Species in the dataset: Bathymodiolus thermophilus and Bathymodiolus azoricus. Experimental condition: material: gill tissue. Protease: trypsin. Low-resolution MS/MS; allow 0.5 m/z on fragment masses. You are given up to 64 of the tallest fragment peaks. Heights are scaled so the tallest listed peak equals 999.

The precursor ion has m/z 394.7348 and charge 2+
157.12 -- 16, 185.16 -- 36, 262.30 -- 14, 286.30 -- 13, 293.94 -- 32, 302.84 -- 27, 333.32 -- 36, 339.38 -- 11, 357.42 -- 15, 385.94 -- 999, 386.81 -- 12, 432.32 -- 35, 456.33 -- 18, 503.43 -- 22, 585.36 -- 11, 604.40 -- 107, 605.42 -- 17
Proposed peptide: LATAVASR (0.99)
Formula: C33H61N11O11
Monoisotopic mass: 787.4552 Da
Error: -0.2 ppm
Matched intensity: 94%
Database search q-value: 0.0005
Residues the ladder does not order: L1-A2, S7-R8
Fragment assignments:
  385.94 parent-H2O^2
  604.40 y_6
  333.32 y_3
  185.16 b_2
  432.32 y_4
  293.94 y_6-H2O^2
  302.84 y_6^2
  503.43 y_5
  605.42 y_6 13C
  262.30 y_2
  286.30 b_3